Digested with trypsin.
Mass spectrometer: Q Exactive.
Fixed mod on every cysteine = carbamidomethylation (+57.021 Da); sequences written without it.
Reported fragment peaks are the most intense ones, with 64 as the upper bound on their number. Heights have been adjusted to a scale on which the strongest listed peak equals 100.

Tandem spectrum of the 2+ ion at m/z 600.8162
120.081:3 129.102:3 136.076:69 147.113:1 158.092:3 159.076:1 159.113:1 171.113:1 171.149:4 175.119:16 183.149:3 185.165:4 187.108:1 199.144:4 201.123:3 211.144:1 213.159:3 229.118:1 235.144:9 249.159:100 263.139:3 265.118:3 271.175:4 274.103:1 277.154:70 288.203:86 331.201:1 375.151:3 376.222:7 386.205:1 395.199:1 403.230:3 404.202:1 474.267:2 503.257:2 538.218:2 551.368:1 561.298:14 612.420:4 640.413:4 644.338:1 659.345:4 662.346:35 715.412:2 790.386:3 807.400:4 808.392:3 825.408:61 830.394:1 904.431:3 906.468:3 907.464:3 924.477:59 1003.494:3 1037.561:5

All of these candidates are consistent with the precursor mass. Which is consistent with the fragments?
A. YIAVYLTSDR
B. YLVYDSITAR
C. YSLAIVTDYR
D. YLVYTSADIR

D, peptide YLVYTSADIR. Matched b and y ions by option: 4 for A, 7 for B, 2 for C and 11 for D.

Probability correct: 0.99
Ions assigned:
* 175.119 = y_1
* 288.203 = y_2
* 403.230 = y_3
* 474.267 = y_4
* 561.298 = y_5
* 662.346 = y_6
* 825.408 = y_7
* 924.477 = y_8
* 1037.561 = y_9
* 277.154 = b_2
* 376.222 = b_3
* 158.092 = y_1-NH3
* 271.175 = y_2-NH3
* 386.205 = y_3-NH3
* 644.338 = y_6-H2O
* 807.400 = y_7-H2O
* 404.202 = y_7-H2O^2+
* 906.468 = y_8-H2O
* 249.159 = a_2
* 159.076 = internal SA
* 185.165 = internal LV-CO
* 201.123 = internal DI-CO
* 213.159 = internal LV
* 229.118 = internal DI
* 235.144 = internal VY-CO
* 263.139 = internal VY
* 265.118 = internal YT
* 274.103 = internal SAD
* 375.151 = internal TSAD
* 136.076 = Y immonium
* 808.392 = y_7-H2O isotope
* 907.464 = y_8-H2O isotope